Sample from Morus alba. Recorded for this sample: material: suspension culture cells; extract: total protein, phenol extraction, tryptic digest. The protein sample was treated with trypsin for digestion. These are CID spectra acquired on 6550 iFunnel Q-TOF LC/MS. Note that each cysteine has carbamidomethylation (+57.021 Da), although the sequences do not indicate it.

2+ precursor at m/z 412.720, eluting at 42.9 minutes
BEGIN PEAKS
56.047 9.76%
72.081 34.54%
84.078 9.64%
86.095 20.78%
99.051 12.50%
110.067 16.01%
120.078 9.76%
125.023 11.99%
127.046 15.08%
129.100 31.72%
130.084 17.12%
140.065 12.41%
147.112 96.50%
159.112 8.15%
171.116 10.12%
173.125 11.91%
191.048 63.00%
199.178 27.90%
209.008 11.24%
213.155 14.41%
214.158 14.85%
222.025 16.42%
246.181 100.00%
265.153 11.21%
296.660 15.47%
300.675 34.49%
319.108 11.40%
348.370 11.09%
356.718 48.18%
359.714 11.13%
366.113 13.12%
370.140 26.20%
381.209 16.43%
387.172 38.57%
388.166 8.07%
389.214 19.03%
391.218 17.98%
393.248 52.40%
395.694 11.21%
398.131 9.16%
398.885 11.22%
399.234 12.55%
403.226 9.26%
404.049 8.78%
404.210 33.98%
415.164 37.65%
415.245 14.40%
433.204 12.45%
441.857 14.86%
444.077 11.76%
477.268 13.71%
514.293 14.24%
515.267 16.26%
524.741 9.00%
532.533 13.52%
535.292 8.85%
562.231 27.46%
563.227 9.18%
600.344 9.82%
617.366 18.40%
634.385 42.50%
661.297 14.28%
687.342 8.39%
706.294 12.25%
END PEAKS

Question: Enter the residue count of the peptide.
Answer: 7 residues.

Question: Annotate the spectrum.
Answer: 72.08 [immonium V], 86.10 [immonium L/I], 147.11 [y1], 246.18 [y2], 319.11 [b3], 393.25 [y3], 404.21 [parent-NH3²⁺], 415.16 [b4-NH3], 562.23 [b5-NH3], 661.30 [b6-NH3]

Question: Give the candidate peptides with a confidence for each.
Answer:
#1 M(ox)GNLFVK: 90%

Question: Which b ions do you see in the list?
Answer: b3.

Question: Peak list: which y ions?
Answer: y1, y2 and y3.

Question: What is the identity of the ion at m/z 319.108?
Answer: The ion b3 accounts for m/z 319.108: the first 3 residues (MGN), charge 1+.